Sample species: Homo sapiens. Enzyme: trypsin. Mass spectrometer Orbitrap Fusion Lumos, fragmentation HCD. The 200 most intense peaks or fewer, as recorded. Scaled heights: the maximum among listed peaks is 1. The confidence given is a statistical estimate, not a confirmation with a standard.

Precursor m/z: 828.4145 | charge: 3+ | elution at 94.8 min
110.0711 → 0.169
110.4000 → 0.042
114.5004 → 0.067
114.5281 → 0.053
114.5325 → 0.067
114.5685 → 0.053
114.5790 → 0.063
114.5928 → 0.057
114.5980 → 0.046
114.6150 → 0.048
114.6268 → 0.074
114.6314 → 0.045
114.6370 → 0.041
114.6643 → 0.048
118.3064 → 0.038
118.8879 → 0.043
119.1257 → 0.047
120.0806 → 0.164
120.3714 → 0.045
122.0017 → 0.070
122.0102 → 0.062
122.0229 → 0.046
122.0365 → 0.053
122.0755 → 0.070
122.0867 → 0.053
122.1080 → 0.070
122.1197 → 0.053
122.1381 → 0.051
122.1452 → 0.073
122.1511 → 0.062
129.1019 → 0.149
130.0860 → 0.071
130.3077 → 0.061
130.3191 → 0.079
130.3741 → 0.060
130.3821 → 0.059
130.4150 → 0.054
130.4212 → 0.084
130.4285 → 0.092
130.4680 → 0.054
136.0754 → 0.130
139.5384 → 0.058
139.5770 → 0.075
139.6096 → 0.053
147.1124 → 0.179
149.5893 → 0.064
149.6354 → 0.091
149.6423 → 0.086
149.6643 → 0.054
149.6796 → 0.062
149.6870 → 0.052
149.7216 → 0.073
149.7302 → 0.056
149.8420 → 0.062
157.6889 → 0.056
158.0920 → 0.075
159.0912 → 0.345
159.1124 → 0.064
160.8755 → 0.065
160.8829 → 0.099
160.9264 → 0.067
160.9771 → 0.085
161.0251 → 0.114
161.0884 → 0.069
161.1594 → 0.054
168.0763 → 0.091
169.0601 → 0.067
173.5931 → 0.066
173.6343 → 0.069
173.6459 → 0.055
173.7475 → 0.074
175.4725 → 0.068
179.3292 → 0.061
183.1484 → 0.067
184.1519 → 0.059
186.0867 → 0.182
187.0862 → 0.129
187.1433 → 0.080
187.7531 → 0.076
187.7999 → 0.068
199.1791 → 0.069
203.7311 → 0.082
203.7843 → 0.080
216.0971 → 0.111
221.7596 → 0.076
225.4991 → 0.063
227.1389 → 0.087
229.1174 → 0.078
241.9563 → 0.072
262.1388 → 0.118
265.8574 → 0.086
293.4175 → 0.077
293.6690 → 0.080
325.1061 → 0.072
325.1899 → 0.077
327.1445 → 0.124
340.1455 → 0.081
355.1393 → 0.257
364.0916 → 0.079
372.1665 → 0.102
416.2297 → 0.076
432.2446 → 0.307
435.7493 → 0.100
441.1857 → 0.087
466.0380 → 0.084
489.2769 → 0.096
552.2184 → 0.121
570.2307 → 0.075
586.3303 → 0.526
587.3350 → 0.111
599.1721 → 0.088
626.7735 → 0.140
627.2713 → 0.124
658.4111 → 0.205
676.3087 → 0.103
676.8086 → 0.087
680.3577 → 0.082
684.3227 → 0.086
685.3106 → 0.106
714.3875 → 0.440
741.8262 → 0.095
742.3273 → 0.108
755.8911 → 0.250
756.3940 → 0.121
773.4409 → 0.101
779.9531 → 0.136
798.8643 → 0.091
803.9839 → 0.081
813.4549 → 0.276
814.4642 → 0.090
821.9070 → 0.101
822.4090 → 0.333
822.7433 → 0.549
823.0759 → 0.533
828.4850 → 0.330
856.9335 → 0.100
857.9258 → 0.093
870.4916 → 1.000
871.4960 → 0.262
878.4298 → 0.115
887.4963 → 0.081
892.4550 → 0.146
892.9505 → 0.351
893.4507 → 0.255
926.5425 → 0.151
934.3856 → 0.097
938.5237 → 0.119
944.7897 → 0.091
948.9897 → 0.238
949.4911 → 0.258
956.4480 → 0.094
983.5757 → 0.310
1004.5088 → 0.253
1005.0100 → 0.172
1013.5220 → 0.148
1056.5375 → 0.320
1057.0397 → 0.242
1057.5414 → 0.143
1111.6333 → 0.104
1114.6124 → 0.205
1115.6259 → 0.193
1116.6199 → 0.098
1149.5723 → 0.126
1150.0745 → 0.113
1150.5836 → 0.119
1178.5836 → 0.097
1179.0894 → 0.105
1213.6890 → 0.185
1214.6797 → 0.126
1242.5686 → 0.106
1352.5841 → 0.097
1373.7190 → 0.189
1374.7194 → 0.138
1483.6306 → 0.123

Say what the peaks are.
y1: 147.11
y2: 262.14
y4: 432.24
y6: 658.41
y7: 773.44
y8: 870.49
y8++: 435.75
y9: 983.58
y10: 1114.61
y11: 1213.69
y12: 1373.72
y13++: 755.89
y15++: 856.93
y16++: 892.46
y17++: 948.99
y19++: 1056.54
y20++: 1149.57
b2: 186.09
b3: 372.17
b12++: 685.31
y1-H2O: 129.10
y1-NH3: 130.09
y18-NH3++: 1004.51
b2-H2O: 168.08
b2-NH3: 169.06
b3-NH3: 355.14
b4-H2O: 441.19
b5-NH3: 570.23
b11-H2O++: 626.77
b12-NH3: 1352.58
b12-H2O++: 676.31
b13-NH3: 1483.63
b13-H2O++: 741.83
b14-NH3++: 798.86
a2: 158.09
p-H2O+++: 822.41
p-NH3+++: 822.74
int SQ: 216.10
int DL: 229.12
int AMH: 340.15
Imm-H: 110.07
Imm-W: 159.09
b11-H2O++ 13C: 627.27
b12-H2O++ 13C: 676.81
b13-H2O++ 13C: 742.33
y13++ 13C: 756.39
p-NH3+++ 13C: 823.08
y8 13C: 871.50
y17++ 13C: 949.49
y18-NH3++ 13C: 1005.01
y19++ 13C: 1057.04
y19++ 13C2: 1057.54
y20++ 13C: 1150.07
y20++ 13C2: 1150.58
y12 13C: 1374.72

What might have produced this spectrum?
#1 QGWSQLAAMHC(cam)VMLPDLLGLDK: 99%

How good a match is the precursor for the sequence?
Theoretical m/z = 828.4130, thus error = +1.8 ppm.

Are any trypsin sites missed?
None were missed.

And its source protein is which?
Isoform 2 of WD repeat-containing protein 7 (WDR7, Q9Y4E6-2), residues 949 to 970.

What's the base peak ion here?
At m/z 870.4916: y8, corresponding to the last 8 residues (PDLLGLDK), charge 1+.